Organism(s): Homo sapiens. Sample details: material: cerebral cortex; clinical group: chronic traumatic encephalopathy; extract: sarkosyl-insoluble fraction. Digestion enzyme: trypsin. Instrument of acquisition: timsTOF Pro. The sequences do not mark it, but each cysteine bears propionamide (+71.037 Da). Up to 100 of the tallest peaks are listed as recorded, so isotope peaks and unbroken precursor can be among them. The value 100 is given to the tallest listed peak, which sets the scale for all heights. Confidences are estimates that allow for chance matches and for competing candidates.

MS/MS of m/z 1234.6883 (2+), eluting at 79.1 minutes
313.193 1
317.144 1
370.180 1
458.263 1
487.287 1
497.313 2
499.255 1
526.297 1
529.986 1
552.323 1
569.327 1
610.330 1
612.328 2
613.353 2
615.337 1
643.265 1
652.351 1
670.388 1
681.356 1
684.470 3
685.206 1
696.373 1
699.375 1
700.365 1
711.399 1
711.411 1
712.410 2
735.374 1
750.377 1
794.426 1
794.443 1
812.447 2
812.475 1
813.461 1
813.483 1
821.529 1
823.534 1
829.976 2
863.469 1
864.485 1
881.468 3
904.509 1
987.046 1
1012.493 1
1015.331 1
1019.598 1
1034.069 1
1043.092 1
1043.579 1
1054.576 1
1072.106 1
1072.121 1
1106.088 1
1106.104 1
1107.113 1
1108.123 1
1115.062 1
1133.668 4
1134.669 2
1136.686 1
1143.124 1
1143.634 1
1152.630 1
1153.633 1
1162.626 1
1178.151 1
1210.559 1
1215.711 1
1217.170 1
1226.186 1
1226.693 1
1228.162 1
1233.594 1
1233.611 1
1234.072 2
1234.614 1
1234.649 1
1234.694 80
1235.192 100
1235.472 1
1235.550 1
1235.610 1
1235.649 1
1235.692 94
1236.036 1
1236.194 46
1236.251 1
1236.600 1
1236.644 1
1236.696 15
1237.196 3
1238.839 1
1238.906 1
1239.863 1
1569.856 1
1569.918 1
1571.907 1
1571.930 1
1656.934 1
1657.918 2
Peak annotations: y6 at 684.47; y7 at 821.53; y10 at 1133.67; y14 at 1569.92; y15 at 1656.93; y19(2+) at 1043.09; y21(2+) at 1107.11; y23(2+) at 1178.15; b6 at 497.31; b7 at 612.33; b8 at 711.40; b9 at 812.45; b21(2+) at 1054.58; y9-NH3 at 1019.60; y19-H2O(2+) at 1034.07; b9-H2O at 794.44; b10-H2O at 881.47; b23-H2O(2+) at 1152.63; precursor(2+) at 1234.69; y10 iso1 at 1134.67; precursor(2+) iso1 at 1235.19
Ranking:
1) IAAAGLDVTSPEPLPTNHPLLTLK, very high, 99%
Mods: none; Molecular formula: C112H186N28O34; Precursor error: -2.7 ppm; Explained intensity: 48%; Backbone bonds with an ion: 12 of 23; From protein: Glyoxylate reductase/hydroxypyruvate reductase (GRHPR, Q9UBQ7); Protein's organism: Homo sapiens; Order not fixed by the main ion series: A4-G5, P11-L14, P15-N17, P19-L21, T22-K24